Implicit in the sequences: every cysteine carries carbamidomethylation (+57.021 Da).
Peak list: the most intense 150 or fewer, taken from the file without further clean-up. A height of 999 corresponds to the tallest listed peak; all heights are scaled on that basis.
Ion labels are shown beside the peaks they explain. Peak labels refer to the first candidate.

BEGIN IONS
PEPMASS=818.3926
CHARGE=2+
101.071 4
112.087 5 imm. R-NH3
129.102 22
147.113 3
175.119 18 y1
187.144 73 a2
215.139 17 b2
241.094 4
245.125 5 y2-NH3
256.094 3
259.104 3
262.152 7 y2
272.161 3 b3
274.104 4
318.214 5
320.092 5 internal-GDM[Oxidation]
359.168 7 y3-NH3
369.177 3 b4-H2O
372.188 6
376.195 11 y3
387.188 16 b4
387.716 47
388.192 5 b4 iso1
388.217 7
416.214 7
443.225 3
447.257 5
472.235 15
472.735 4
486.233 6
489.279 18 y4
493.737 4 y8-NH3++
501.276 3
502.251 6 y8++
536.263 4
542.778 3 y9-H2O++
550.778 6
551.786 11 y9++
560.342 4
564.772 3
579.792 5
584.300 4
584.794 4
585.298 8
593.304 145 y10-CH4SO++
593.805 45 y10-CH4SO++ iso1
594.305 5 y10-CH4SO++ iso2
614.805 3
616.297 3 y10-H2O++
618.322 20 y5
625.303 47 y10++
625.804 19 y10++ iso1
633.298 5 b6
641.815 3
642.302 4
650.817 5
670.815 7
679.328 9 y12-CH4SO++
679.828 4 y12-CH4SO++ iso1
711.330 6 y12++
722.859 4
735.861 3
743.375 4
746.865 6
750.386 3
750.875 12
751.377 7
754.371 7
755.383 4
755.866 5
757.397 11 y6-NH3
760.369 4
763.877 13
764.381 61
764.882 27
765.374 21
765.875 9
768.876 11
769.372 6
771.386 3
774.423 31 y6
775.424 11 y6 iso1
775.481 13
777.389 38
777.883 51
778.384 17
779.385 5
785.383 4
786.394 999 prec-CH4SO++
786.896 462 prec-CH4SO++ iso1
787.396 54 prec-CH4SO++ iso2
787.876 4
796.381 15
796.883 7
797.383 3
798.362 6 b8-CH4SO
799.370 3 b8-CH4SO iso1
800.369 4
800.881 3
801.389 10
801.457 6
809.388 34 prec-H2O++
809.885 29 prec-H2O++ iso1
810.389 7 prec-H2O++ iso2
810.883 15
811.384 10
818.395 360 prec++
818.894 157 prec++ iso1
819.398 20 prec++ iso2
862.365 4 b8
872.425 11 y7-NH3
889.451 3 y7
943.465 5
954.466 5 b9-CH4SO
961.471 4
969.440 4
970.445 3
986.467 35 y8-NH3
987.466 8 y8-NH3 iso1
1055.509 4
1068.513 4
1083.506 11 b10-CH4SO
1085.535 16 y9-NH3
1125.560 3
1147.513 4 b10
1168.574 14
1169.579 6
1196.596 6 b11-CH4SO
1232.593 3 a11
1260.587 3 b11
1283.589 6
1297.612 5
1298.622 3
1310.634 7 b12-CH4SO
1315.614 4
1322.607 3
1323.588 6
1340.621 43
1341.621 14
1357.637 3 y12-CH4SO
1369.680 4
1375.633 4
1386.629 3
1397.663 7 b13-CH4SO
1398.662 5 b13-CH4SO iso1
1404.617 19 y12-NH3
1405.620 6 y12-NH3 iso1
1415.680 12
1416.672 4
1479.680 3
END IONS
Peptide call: TIGDM[Oxidation]VNDREINSR
Probability correct: 0.99
Lower-ranked matches: none close
Molecular formula: C64H110N22O26S
Precursor mass error: +1.5 ppm
Bond coverage: 12 of 13
Order taken from the database: T1-I2

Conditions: This one is from Borreliella burgdorferi. Recorded for this sample: run type: fraction series; strain: B31-5A4; extract: total proteome, high pH reversed-phase fractionation; fraction: fraction 7.